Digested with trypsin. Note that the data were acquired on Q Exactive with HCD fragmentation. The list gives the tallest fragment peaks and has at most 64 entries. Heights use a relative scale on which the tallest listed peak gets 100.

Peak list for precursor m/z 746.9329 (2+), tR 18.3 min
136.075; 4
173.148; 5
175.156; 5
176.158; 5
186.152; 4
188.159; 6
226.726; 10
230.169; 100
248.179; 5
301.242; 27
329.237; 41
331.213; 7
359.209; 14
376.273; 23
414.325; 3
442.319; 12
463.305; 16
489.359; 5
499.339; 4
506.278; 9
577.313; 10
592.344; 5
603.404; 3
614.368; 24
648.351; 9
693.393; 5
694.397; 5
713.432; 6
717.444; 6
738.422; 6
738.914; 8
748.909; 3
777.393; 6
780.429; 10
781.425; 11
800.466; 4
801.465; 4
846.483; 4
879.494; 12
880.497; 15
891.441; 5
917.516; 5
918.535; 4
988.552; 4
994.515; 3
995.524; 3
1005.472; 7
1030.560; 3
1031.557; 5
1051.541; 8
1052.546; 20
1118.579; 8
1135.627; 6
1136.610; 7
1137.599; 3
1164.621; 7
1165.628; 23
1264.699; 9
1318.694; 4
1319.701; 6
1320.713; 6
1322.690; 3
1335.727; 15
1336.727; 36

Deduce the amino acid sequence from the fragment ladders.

Precursor m/z = 746.9329, charge = 2+, neutral mass = 1491.851 Da.

y series | from C-terminus | start H2O + H+ (19.018):
y1 376.273: +357.255 = K(+229.16)
y2 463.305: +87.032 = S
y3 592.344: +129.039 = E
y4 693.393: +101.049 = T
y5 780.429: +87.036 = S
y6 879.494: +99.065 = V
y7 994.515: +115.021 = D
y8 1051.541: +57.026 = G
y9 1164.621: +113.080 = L/I
MH+ - last y ion: 328.24 = V with the terminal +229.16

b series (read from the N-terminus; start 1.007, a proton):
b1 329.237: +328.230 = V with the terminal +229.16
b2 442.319: +113.082 = L/I
b3 499.339: +57.020 = G
b4 614.368: +115.029 = D
b5 713.432: +99.064 = V
b6 800.466: +87.034 = S
b8 1030.560: +230.094 = a mass that would fit E + T, or M + V
Last b -> MH+ - H2O (whole peptide): 444.29 = a mass that would fit K(+229.16) + S

With a calculated mass of 1491.855 Da, [+229.1629]-VIGDVSTESK[+229.1629] is the matched peptide. Note that the steps do not separate L from I.

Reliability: 0.99
Peak annotations: 230.169 is tag ion | 301.242 is a1 | 329.237 is b1 | 376.273 is y1 | 414.325 is a2 | 442.319 is b2 | 463.305 is y2 | 499.339 is b3 | 592.344 is y3 | 614.368 is b4 | 693.393 is y4 | 713.432 is b5 | 738.422 is precursor-NH3 2+ | 738.914 is precursor-NH3 2+ isotope | 780.429 is y5 | 800.466 is b6 | 879.494 is y6 | 994.515 is y7 | 995.524 is y7 isotope | 1030.560 is b8 | 1051.541 is y8 | 1164.621 is y9
Apparently also in the isolation window: [+229.1629]-EFAAENNLK[+229.1629], 2+, precursor 747.42. Ions: 489.359 is y2 | 506.278 is b2 | 577.313 is b3 | 603.404 is y3 | 648.351 is b4 | 717.444 is y4 | 777.393 is b5 | 846.483 is y5 | 891.441 is b6 | 917.516 is y6 | 988.552 is y7 | 1005.472 is b7 | 1135.627 is y8